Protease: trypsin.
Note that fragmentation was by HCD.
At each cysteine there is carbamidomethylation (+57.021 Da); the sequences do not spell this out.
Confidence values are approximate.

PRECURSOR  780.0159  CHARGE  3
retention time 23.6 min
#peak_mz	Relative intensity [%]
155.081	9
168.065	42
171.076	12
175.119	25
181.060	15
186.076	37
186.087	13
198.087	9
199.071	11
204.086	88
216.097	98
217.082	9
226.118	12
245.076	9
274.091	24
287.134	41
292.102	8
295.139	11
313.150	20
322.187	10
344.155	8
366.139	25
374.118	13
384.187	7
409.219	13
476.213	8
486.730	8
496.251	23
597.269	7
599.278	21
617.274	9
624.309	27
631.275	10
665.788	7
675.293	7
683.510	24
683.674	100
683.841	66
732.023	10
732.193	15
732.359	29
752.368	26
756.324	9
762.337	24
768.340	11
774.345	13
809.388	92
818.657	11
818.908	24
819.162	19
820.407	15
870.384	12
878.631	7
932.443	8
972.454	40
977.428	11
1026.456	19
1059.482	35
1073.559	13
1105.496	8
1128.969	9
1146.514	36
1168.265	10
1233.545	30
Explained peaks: 617.27 (y12²⁺), 774.35 (prec-NH3³⁺), 977.43 (b8), 1105.50 (b9), 1146.51 (y11), 1233.55 (y12)
Peptide call: GLEWM[Oxidation]GRMQSGGSTDYNSAFK
Probability correct: 0.45
Other contenders: GLEWMGRM[Oxidation]QSGGSTDYNSAFK [0.15]; another sequence or form [0.40]
The doubt is over which residue is modified.